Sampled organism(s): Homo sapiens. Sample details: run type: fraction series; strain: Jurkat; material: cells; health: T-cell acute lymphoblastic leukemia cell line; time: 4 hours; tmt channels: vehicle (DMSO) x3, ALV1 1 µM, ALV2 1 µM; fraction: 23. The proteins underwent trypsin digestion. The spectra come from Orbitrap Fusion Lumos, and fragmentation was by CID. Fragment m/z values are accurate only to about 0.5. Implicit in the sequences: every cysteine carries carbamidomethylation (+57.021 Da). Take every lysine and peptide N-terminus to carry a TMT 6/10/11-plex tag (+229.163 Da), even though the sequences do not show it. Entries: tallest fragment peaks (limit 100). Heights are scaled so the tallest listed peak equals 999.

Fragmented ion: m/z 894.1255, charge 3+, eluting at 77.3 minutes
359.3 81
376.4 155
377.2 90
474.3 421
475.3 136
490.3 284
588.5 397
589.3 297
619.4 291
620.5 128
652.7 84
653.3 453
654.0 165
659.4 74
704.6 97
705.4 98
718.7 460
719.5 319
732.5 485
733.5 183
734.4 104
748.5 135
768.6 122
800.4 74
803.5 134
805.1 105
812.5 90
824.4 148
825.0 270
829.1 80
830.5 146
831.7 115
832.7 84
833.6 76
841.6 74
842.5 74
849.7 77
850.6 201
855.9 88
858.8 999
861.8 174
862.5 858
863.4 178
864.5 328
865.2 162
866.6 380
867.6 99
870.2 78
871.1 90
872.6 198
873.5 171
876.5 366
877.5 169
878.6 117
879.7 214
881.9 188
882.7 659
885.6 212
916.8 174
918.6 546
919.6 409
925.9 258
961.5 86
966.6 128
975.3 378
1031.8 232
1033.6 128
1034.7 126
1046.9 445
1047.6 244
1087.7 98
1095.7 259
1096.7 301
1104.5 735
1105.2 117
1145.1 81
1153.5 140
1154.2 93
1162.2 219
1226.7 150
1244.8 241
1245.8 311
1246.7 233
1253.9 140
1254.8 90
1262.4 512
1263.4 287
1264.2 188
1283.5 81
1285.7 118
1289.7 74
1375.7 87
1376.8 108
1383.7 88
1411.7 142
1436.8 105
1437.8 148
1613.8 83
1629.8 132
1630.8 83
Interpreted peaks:
376.4	y1 +K
490.3	y2 +N
619.4	y3 +E
732.5	y4 +L
918.6	y6 +SV
1033.6	y7 +D
1244.8	y9 +PN
1375.7	y10 +M
1046.9	y14^2+
1104.5	y15^2+ +D
359.3	b1 +E
474.3	b2 +N[Deamidated]
1047.6	b5 +DKT
653.3	b7^2+ +EE
1436.8	b8 +M
718.7	b8^2+
824.4	b10^2+ +PN
881.9	b11^2+ +D
975.3	b13^2+ +SV
1031.8	b14^2+ +L
475.3	b2 M+1
620.5	y3 M+1
733.5	y4 M+1
919.6	y6 M+1
First choice: EN[Deamidated]DKTEEMPNDSVLENK
Reliability: 0.90
PTMs: deamidation on N2
Elemental formula: C104[13C]12H189N24[15N]3O42S
Calculated monoisotopic mass: 2679.3518 Da
Matched intensity: 33%
Bonds covered: 12 of 16
From protein: Nuclear autoantigenic sperm protein (NASP, P49321)
Taxon: Homo sapiens
Neutral mass: 2679.355 Da